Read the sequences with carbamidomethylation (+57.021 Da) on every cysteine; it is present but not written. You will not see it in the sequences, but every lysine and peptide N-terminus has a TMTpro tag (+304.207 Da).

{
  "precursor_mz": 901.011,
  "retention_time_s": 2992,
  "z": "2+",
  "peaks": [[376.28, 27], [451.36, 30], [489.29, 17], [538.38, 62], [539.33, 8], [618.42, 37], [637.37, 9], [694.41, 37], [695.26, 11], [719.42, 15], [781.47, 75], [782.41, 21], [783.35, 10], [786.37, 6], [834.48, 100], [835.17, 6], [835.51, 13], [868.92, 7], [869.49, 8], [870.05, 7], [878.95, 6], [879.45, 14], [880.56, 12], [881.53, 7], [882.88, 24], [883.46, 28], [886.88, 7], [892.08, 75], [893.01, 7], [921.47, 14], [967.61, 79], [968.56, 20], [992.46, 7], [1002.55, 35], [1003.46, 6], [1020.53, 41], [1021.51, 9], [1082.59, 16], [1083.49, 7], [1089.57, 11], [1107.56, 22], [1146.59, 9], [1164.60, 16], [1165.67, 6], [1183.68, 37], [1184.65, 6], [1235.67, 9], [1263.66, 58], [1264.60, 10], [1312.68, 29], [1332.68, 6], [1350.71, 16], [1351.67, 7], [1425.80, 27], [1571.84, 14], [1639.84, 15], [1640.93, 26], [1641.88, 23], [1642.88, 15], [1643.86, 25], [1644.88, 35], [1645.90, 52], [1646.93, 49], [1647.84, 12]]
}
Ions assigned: y1+ +K (451.36) | y2+ +S (538.38) | y3+ +V (637.37) | y4+ +G (694.41) | y5+ +S (781.47) | y6+ +V (880.56) | y7+ +S (967.61) | y8+ +D (1082.59) | y9+ +T (1183.68) | y10+ +E (1312.68) | y11+ +L (1425.80) | b1+ +A (376.28) | b2+ +L (489.29) | b3+ +E (618.42) | b4+ +T (719.42) | b5+ +D (834.48) | b6+ +S (921.47) | b7+ +V (1020.53) | b8+ +S (1107.56) | b9+ +G (1164.60) | b10+ +V (1263.66) | b11+ +S (1350.71) | b7-H2O+ (1002.55) | b8-H2O+ (1089.57) | b9-H2O+ (1146.59) | b11-H2O+ (1332.68) | a10+ (1235.67) | precursor-H2O++ (892.08) | y2+ iso1 (539.33) | y4+ iso1 (695.26) | y5+ iso1 (782.41) | y6+ iso1 (881.53) | y7+ iso1 (968.56) | b7-H2O+ iso1 (1003.46) | b7+ iso1 (1021.51) | y8+ iso1 (1083.49) | y9+ iso1 (1184.65) | b10+ iso1 (1264.60) | b11+ iso1 (1351.67)
Candidates: {"ALETDSVSGVSK": 0.99}
PTMs: only the fixed ones | Chemical formula: C65[13C]14H135N15[15N]4O27 | Calculated monoisotopic mass: 1800.0126 Da | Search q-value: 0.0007 | Protein match: Polycomb protein SUZ12 (SUZ12, Q15022) | Organism: Homo sapiens | Observed mass: 1800.007 Da | Residues whose order the peaks leave open: none

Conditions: The biological source of the sample is Homo sapiens. The sample: strain: Ramos; material: cells; extract: streptavidin enrichment of probe-labelled proteins (protein-directed ABPP); method: TMT multiplex, MS3, Orbitrap; multiplexed conditions: DMSO or competitors FWG-1A, FWG-1B, FWG-2A, FWG-2B (50 µM, 3 h) followed by alkyne probes FWG-3A, FWG-3B, FWG-4A, FWG-4B (10 µM, 1 h); fraction: 06. The peptides come from proteins digested with trypsin. Frag. method: CID. Fragment tolerance: 0.5 m/z.